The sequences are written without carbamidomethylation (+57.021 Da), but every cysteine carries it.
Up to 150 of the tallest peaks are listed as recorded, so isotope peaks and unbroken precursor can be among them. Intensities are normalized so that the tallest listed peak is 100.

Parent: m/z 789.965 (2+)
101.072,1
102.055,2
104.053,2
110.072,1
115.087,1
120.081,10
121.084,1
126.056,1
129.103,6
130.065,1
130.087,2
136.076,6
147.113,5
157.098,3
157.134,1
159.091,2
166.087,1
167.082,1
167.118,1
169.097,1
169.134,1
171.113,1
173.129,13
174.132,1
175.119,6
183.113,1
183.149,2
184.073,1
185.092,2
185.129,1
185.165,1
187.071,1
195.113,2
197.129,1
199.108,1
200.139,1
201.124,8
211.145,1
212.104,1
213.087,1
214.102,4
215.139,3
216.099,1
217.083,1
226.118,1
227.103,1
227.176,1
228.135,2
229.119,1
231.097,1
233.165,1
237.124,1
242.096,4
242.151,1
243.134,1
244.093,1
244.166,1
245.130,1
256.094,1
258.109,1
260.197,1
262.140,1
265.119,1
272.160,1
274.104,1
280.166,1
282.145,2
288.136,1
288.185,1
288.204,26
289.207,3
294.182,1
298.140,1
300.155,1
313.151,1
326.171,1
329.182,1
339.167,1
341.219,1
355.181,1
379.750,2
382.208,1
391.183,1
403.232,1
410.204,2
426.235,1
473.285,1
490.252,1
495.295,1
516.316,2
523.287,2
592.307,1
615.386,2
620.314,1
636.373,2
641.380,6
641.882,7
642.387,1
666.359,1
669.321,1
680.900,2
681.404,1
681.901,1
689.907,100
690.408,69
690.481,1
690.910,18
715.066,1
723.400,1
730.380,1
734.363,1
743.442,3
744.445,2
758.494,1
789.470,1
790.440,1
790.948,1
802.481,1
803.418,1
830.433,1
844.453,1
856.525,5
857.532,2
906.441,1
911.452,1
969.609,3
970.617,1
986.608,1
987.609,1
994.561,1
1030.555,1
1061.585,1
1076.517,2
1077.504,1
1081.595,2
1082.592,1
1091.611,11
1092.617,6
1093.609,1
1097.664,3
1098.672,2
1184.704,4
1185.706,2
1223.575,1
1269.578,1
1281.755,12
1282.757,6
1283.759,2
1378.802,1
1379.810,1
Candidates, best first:
* LSPPSGALLQVLDLR, almost certain
Molecular formula: C71H123N19O21 | Calculated mass: 1577.9141 Da | Organism: Homo sapiens | Precursor neutral mass: 1577.915 Da
Fragment matches:
  689.907 y13(2+)
  690.408 y13(2+)+i
  288.204 y2
  690.910 y13(2+)+2i
  173.129 a2
  1281.755 y12
  201.124 b2
  641.882 y12(2+)+i
  1282.757 y12+i
  175.119 y1
  641.380 y12(2+)
  856.525 y7
  1184.704 y11
  743.442 y6
  157.098 int. SP-CO
  289.207 y2+i
  1097.664 y10
  969.609 y8
  1185.706 y11+i
  282.145 int. SPP
  523.287 int. PPSGAL
  410.204 int. PPSGA
  615.386 y5
  185.092 int. SP
  1283.759 y12+2i
  228.135 int. QV
  680.900 y13-H2O(2+)
  195.113 int. PP
  516.316 y4
  744.445 y6+i
  1098.672 y10+i
  857.532 y7+i
  681.404 y13-H2O(2+)+i
  970.617 y8+i
  642.387 y12(2+)+2i
  403.232 y3
  229.119 int. LD
  101.072 Q immonium
  216.099 int. SGA
  167.082 int. SP-H2O
  1379.810 y13+i
  592.307 b7-H2O
  313.151 int. PSGA
  167.118 int. PP-CO
  426.235 int. PSGAL
  183.113 b2-H2O
  1378.802 y13
  227.176 int. LL
  185.129 int. AL
  723.400 b8
  339.167 int. PPSG
  681.901 y13-H2O(2+)+2i
  174.132 a2+i
  280.166 b3-H2O
  242.151 int. LQ
  200.139 int. QV-CO
  329.182 int. SGAL
  341.219 int. LQV
  157.134 int. AL-CO

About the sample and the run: The origin of the sample is Homo sapiens. Recorded for this sample: material: bladder tissue; method: LC-MS/MS, Q Exactive HF. The digesting enzyme was trypsin. Ion dissociation was performed by HCD.